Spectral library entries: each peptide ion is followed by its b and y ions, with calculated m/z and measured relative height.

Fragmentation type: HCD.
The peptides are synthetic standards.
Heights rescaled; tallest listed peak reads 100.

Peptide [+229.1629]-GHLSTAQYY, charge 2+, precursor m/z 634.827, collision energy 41
424.251/100.0 = b2
537.335/35.0 = b3
624.367/23.0 = b4
725.414/19.0 = b5
312.687/18.0 = b4++
182.081/14.0 = y1
287.192/14.0 = b1
796.451/13.0 = b6
363.211/9.0 = b5++
924.510/5.0 = b7
345.145/4.0 = y2
398.729/2.0 = b6++

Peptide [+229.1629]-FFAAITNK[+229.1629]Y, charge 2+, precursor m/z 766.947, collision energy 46
595.344/100.0 = b3
524.307/78.0 = b2
377.239/77.0 = b1
666.381/75.0 = b4
754.430/19.0 = y4
779.465/17.0 = b5
539.339/16.0 = y2
653.382/12.0 = y3
867.514/6.0 = y5
1009.588/5.0 = y7
880.513/4.0 = b6
938.551/4.0 = y6
994.556/4.0 = b7

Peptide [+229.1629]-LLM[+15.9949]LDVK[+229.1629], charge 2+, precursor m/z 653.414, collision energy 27
475.344/100.0 = y2
343.254/57.0 = b1
831.485/56.0 = b5
456.338/39.0 = b2
376.276/28.0 = y1
590.371/26.0 = y3
963.575/22.0 = y6
603.374/19.0 = b3
703.455/15.0 = y4
716.458/12.0 = b4
850.491/11.0 = y5
930.553/6.0 = b6

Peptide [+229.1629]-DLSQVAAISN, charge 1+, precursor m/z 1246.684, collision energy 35
673.372/100.0 = b4
843.477/78.0 = b6
772.440/68.0 = b5
914.514/61.0 = b7
345.197/43.0 = b1
545.313/37.0 = b3
458.281/28.0 = b2
1027.599/14.0 = b8
1114.631/4.0 = b9
220.093/3.0 = y2